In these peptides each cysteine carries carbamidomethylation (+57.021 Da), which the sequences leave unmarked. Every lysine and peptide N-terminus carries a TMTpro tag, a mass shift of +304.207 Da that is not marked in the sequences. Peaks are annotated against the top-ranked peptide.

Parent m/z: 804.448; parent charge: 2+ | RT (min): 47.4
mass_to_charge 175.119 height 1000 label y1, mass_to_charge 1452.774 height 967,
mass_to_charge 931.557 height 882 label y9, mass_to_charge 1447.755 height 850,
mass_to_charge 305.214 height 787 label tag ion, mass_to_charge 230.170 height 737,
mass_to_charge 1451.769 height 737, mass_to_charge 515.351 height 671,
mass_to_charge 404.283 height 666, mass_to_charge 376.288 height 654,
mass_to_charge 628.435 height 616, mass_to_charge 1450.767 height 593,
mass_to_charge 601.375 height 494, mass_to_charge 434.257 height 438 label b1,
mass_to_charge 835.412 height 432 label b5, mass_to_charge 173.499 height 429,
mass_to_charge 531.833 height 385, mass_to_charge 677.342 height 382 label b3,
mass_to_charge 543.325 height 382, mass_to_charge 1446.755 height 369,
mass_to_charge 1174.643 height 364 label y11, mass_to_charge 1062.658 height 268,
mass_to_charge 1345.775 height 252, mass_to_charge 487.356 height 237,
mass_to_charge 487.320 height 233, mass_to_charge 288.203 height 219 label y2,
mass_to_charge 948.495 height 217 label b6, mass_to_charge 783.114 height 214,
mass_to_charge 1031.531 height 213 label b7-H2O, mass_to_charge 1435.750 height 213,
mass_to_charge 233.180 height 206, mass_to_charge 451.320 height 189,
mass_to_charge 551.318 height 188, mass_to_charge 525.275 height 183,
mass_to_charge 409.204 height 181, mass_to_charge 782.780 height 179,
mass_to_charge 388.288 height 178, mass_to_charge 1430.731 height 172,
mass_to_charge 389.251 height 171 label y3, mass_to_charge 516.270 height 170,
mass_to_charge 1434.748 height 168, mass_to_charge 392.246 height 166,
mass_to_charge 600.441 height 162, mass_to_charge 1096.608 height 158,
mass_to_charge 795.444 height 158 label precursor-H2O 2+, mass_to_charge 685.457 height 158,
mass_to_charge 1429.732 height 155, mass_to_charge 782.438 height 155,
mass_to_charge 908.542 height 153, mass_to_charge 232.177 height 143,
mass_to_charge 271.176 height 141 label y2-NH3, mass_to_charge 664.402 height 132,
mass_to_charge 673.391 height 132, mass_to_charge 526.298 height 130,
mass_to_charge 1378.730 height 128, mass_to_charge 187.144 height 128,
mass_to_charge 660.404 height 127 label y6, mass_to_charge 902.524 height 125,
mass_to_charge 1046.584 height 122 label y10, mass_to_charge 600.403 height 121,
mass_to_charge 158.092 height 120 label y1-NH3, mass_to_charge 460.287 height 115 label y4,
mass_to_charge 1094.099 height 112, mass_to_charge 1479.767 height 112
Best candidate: EQDSALTVATLR (0.99)
Mods: only the fixed ones
Chemical formula: C62[13C]7H119N17[15N]2O24
Calculated monoisotopic mass: 1606.8851 Da
Matched intensity: 29%
Cleavages seen: 9 of 11
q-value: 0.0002
Precursor neutral mass: 1606.881 Da
Apparently also in the isolation window: VM[Oxidation]LGETNPADSKPGTIR (3+, m/z 804.11): y5 543.325, b2 551.318, b3 664.402, y7 1062.658, y10 1345.775

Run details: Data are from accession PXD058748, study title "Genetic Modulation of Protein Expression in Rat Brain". The sample was prepared from Rattus norvegicus. Recorded for this sample: material: whole brain. For digestion, trypsin was used. Recorded with HCD fragmentation (instrument: Orbitrap Fusion).